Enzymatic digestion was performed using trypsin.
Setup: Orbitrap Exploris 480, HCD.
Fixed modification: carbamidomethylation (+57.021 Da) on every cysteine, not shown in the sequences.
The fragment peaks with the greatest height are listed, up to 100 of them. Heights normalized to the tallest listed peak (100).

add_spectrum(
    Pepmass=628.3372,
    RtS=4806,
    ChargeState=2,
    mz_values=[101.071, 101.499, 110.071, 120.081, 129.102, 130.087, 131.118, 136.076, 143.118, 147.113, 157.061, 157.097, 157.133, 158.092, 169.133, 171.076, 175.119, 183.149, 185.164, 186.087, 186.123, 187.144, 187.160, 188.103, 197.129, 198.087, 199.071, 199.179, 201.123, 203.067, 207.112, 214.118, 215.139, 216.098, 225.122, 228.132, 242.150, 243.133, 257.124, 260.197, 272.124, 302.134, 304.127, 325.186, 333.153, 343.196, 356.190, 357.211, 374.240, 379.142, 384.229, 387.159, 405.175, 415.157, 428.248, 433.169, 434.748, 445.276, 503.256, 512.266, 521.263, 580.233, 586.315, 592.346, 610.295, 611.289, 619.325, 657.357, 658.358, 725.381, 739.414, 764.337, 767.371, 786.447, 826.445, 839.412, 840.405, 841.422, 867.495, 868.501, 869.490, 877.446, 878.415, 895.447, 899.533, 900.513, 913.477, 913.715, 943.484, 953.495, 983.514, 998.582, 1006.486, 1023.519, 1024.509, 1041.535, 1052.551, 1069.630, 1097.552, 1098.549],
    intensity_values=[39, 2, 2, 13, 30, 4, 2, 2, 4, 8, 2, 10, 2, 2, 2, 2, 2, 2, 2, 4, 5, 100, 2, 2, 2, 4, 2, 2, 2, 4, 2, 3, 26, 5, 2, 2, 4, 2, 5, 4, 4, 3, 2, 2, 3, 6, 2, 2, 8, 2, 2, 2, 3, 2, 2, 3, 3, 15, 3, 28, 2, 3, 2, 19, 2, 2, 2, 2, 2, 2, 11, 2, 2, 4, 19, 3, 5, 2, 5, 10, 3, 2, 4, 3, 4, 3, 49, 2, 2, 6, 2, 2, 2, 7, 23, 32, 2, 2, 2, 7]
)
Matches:
1. TLQSSFFANLK: 0.99
Theoretical neutral mass: 1254.6608 Da; Cleavages seen: 9 of 10; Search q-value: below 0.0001
Peak assignments: 101.071: Q immonium | 120.081: F immonium | 129.102: y1-H2O | 130.087: y1-NH3 | 147.113: y1 | 158.092: internal AN-CO | 186.087: internal AN | 187.144: a2 | 188.103: internal QS-CO | 197.129: b2-H2O | 198.087: internal QS-H2O | 215.139: b2 | 216.098: internal QS | 228.132: internal NL | 242.150: internal LQ | 260.197: y2 | 325.186: b3-H2O | 333.153: internal FAN | 343.196: b3 | 357.211: y3-NH3 | 374.240: y3 | 428.248: y4-NH3 | 445.276: y4 | 512.266: y9-H2O 2+ | 592.346: y5 | 739.414: y6 | 826.445: y7 | 913.477: y8 | 1023.519: y9-H2O | 1024.509: y9-NH3 | 1041.535: y9